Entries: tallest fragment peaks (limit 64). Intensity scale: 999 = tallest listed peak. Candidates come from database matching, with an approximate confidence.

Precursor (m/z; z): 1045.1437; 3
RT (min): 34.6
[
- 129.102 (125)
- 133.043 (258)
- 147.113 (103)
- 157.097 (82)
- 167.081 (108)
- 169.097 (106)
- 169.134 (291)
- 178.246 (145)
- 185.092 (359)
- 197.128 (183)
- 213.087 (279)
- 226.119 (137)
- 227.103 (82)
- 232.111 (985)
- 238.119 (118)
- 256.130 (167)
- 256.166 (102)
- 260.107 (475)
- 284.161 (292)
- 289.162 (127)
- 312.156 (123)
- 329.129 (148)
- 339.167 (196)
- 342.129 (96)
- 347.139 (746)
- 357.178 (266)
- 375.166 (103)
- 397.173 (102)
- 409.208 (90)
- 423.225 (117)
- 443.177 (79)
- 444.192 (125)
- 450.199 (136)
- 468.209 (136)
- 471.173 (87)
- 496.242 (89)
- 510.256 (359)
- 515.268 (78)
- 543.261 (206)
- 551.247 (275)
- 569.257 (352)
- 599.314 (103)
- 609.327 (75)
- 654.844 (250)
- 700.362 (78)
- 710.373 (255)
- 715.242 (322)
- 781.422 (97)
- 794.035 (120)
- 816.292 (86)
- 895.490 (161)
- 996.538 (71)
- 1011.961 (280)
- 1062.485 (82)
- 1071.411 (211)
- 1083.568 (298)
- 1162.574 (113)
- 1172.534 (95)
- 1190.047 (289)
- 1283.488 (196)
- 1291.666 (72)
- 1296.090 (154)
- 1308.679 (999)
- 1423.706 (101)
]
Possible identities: {"C[+57.0215]VSPVPDPSATPEDEEDPQSTK[+57.0215]TVSFEK": 0.90}
Molecular formula: C132H205N33O53S
Calculated monoisotopic mass: 3132.4081 Da
Precursor mass error: +0.4 ppm
Share of listed intensity explained: 83%
Bonds covered: 17 of 27
Ion assignments:
y1-H2O 129.102
a1 133.043
y1 147.113
internal SP-CO 157.097
internal SP-H2O 167.081
internal PV-CO 169.134
internal SP 185.092
internal PV 197.128
internal PD 213.087
internal PQ 226.119
internal PE 227.103
a2 232.111
internal PSA-H2O 238.119
internal PSA 256.130
b2 260.107
internal VSP 284.161
internal VPD 312.156
b3-H2O 329.129
internal PED 342.129
b3 347.139
internal PSAT 357.178
internal PDPS 397.173
internal PVPD 409.208
y3 423.225
internal TPED 443.177
b4 444.192
internal PDPSA 468.209
internal PEDE 471.173
y4 510.256
a5 515.268
b5 543.261
internal PDPSAT 569.257
internal PQSTK[+57.0215] 599.314
y5 609.327
y11^2+ 654.844
internal PQSTK[+57.0215]T 700.362
y6 710.373
internal PEDEED 715.242
y7 895.490
y8 996.538
y17^2+ 1011.961
y18^2+ 1062.485
y9 1083.568
y21^2+ 1190.047
y11-NH3 1291.666
y23^2+ 1296.090
y11 1308.679
y12 1423.706

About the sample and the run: The biological source of the sample is Prevotella intermedia ATCC 25611 = DSM 20706. Experimental condition: strain: ATCC 25611. Digested with trypsin. The experiment used Orbitrap Fusion Lumos as its mass spectrometer.